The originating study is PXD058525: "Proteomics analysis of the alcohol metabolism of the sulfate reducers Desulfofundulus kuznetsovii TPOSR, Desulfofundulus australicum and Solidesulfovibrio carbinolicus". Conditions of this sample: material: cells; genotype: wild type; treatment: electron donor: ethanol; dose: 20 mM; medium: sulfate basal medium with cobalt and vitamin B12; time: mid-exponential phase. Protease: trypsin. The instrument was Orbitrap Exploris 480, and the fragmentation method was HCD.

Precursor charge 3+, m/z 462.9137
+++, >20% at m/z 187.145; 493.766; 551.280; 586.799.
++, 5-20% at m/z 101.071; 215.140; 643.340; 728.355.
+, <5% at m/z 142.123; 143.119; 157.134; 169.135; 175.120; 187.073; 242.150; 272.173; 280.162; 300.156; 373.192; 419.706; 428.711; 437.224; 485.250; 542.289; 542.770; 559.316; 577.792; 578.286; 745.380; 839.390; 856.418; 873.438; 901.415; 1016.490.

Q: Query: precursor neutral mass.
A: The value is 1385.719 Da, the product of (m/z − 1.00728) and 3.

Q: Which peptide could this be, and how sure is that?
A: TLADLQGEMRPR
Confidence in the match: confident, 99%

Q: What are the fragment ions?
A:
y1 175.120
y2 272.173
y4 559.316
y4^2 280.162
y6 745.380
y6^2 373.192
y7 873.438
y7^2 437.224
y8^2 493.766
y9^2 551.280
y10^2 586.799
y11^2 643.340
b2 215.140
y4-17 542.289
y6-17 728.355
y7-17 856.418
y7-17^2 428.711
y8-17^2 485.250
y9-17^2 542.770
y10-18^2 577.792
y10-17^2 578.286
a2 187.145
internal-AD 187.073
internal-LQ 242.150
internal-LAD 300.156
imm. Q 101.071

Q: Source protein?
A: Trigger factor (tig, A0A4P6HLQ3, Solidesulfovibrio carbinolicus), residues 336 to 347.

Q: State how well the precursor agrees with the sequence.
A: A theoretical m/z of 462.9101 puts the error at +7.7 ppm.

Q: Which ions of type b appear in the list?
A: b2.

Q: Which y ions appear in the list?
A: y1, y2, y4, y6, y7, y8, y9, y10 and y11.